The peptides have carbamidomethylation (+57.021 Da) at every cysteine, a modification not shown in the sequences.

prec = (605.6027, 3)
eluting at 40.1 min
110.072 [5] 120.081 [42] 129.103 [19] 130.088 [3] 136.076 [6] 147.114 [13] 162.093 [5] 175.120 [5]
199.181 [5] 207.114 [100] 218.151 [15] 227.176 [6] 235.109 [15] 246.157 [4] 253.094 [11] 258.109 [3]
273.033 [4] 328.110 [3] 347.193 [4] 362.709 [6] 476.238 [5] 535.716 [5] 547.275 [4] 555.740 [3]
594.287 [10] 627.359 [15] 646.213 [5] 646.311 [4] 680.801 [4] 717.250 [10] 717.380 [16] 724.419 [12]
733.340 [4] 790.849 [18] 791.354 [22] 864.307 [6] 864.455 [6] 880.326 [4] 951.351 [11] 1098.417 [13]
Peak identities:
147.114  y1
218.151  y2
347.193  y3
476.238  y4
547.275  y5
717.380  y7
864.455  y8
594.287  y11++
733.340  y13++
790.849  y14++
235.109  b2
880.326  b7
951.351  b8
1098.417  b9
129.103  y1-H2O
130.088  y1-NH3
207.114  a2
253.094  int(DH)
258.109  int(GAE)
110.072  immonium H
120.081  immonium F
136.076  immonium Y
791.354  y14++ isotope
Rank 1: SFDYDHDAFLGAEEAK (prob. 99%)
PTMs: none; Mass error: +3.7 ppm; Intensity explained: 77%; From protein: Calumenin (CALU, O43852); Protein's organism: Homo sapiens

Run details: Species of origin: Homo sapiens. Fragment ions were generated by HCD.